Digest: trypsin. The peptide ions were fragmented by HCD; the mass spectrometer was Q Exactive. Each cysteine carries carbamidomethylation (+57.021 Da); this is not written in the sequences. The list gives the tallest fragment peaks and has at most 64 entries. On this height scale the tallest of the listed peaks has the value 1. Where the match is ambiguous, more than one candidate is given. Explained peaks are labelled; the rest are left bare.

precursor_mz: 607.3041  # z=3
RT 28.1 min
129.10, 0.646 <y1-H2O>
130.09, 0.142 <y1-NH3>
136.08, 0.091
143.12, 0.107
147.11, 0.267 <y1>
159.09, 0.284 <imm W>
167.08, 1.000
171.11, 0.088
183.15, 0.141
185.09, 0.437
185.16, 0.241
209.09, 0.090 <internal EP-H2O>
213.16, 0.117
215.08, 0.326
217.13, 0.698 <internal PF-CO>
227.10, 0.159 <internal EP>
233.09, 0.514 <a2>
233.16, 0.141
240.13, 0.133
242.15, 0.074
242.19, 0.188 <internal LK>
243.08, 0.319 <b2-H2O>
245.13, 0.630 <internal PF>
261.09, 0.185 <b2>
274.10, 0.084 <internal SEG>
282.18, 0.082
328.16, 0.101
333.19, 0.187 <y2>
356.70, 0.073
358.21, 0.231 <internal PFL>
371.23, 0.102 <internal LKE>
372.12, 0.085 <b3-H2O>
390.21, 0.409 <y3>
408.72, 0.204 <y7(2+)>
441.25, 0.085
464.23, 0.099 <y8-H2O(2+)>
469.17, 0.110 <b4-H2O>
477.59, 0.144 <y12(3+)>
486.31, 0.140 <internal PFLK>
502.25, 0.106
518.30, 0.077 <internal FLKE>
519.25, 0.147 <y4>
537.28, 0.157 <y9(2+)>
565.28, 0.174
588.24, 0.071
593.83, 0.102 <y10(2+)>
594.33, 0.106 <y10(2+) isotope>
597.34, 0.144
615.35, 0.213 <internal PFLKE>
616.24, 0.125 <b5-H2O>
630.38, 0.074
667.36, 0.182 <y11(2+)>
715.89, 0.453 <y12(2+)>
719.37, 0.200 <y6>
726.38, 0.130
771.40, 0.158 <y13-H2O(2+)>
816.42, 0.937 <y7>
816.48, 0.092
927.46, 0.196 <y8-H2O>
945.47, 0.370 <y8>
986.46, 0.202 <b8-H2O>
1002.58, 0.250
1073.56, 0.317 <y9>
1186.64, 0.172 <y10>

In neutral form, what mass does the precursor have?
Mass (neutral) 1818.890 Da, computed as (m/z − 1.00728) × 3.

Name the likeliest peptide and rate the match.
EMEPFLKEPLSEGWK (0.99)